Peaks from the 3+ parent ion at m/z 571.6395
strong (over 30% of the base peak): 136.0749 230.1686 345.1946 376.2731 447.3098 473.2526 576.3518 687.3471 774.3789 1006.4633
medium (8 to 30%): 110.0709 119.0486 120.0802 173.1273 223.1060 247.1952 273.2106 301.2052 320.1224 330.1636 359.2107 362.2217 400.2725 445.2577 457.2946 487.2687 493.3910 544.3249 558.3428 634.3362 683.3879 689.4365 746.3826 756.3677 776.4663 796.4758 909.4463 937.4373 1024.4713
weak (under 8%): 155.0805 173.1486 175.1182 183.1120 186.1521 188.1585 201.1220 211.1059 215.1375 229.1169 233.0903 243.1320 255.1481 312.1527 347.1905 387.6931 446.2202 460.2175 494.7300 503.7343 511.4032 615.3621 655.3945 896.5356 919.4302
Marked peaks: 376.2731 = y1, 447.3098 = y2, 576.3518 = y3, 689.4365 = y4, 776.4663 = y5, 345.1946 = b1, 473.2526 = b2, 687.3471 = b4, 774.3789 = b5, 937.4373 = b6, 1024.4713 = b7, 558.3428 = y3-H2O, 756.3677 = b5-H2O, 919.4302 = b6-H2O, 1006.4633 = b7-H2O, 445.2577 = a2, 544.3249 = a3, 746.3826 = a5, 909.4463 = a6, 173.1273 = internal SL-CO, 183.1120 = internal SL-H2O, 201.1220 = internal SL, 215.1375 = internal LE-CO, 243.1320 = internal LE, 312.1527 = internal SLE-H2O, 330.1636 = internal SLE, 136.0749 = immonium Y, 230.1686 = intact tag
Rank 1: (tmt)-DQVDSYSLEAK(tmt)
Assignment confidence: confident
Other candidates: -
Modifications: a TMT 6/10/11-plex tag on the N-terminus and a TMT 6/10/11-plex tag on K11
Elemental formula: C69[13C]8H123N15[15N]2O26
Theoretical neutral mass: 1711.9034 Da
Error: -3.9 ppm
Share of listed intensity explained: 75%
Order taken from the database: V3-D4

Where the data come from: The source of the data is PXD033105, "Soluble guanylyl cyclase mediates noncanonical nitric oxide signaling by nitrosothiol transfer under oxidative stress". The study's record names Mus musculus and Rattus norvegicus. Proteolysis: trypsin. MS/MS acquired on Q Exactive HF.